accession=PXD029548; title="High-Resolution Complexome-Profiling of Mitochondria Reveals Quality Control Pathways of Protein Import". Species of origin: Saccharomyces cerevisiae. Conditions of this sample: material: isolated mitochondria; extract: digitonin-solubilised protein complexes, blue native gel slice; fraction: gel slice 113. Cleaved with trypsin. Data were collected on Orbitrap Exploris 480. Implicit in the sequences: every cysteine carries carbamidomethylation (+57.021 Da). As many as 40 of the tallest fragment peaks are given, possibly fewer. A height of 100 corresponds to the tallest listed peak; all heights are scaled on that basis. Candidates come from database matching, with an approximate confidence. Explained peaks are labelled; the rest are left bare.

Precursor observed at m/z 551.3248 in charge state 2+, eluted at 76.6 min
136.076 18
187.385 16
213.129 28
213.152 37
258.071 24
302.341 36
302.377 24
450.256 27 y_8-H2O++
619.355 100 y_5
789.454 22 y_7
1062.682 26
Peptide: LAQGIPFTVR
Estimated probability: 60%
Lower-ranked matches: none close
Measured neutral mass: 1100.635 Da